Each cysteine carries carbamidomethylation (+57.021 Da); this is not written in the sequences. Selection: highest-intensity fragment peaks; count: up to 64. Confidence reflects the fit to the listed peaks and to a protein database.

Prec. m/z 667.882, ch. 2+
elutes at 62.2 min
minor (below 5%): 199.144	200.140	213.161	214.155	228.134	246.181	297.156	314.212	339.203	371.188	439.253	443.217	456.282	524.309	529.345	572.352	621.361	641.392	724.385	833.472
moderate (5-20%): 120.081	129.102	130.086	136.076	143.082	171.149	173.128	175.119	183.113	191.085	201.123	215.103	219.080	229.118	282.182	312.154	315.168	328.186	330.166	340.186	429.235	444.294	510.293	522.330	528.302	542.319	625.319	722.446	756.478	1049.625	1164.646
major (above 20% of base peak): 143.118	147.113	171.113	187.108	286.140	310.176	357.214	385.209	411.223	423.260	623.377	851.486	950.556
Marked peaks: b3 at 286.140 | a2 at 143.118 | y8 at 950.556 | b2 at 171.113 | y7 at 851.486 | int. DV-CO at 187.108 | y2 at 310.176 | b4 at 385.209 | a4 at 357.214 | y1 at 147.113 | y5 at 623.377 | y3 at 423.260 | y1-H2O at 129.102 | int. VEVT at 429.235 | y6 at 722.446 | imm. Y at 136.076 | int. LD at 229.118 | int. VT at 201.123 | int. DV at 215.103 | y10 at 1164.646 | y4 at 522.330 | y9 at 1049.625 | y1-NH3 at 130.086 | int. LDV at 328.186 | int. VT-CO at 173.128 | int. EVT at 330.166 | int. EVT-H2O at 312.154 | int. VV-CO at 171.149 | int. VT-H2O at 183.113 | int. VV at 199.144 | y7-H2O at 833.472 | int. DVVE at 443.217 | int. VI at 213.161
ID: GLDVVEVTVIYK
Probability correct: 99%
Mods: none | Formula: C62H103N13O19 | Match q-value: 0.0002

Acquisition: The sample: organism: Metallosphaera javensis and Candidatus Micrarchaeota ARM-1; material: whole cells; treatment: co-culture with symbiont ARM-1. Protease used: trypsin. Fragmentation: HCD; instrument: Orbitrap Exploris 480.